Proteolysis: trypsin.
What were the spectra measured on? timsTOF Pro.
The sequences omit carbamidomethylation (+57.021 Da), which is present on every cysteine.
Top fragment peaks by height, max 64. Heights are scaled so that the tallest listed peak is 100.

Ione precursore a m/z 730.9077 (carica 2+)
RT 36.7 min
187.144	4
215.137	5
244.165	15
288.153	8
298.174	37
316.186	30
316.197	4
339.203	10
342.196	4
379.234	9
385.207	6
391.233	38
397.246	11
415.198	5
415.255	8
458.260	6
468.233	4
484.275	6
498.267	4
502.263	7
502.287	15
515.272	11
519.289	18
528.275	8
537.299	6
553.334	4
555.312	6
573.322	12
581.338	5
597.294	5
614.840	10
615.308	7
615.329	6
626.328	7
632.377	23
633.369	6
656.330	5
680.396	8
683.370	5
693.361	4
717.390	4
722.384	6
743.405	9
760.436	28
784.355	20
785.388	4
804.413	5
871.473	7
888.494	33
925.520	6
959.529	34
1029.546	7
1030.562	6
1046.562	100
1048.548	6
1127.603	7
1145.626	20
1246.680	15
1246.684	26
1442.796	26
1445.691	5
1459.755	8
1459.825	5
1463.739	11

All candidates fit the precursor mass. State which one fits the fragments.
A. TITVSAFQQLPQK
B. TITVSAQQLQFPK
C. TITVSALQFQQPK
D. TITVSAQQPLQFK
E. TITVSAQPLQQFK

Chosen: B (TITVSAQQLQFPK). Counting the matched b and y ions gives 11 for A, 15 for B, 12 for C, 13 for D and 12 for E.

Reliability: secure
Assignments:
a2+ 187.144
b2+ 215.137
y2+ 244.165
int. TVS 288.153
b3-H2O+ 298.174
b3+ 316.186
y3+ 391.233
b4-H2O+ 397.246
b4+ 415.255
b5-H2O+ 484.275
int. QQLQ 498.267
y4-NH3+ 502.263
b5+ 502.287
y9-NH3++ 515.272
y4+ 519.289
b6-H2O+ 555.312
b6+ 573.322
y11-H2O++ 614.840
y11-NH3++ 615.329
y5+ 632.377
b7-H2O+ 683.370
y6-NH3+ 743.405
y6+ 760.436
y7-NH3+ 871.473
y7+ 888.494
y8+ 959.529
y9-NH3+ 1029.546
y9+ 1046.562
y10+ 1145.626
y11+ 1246.680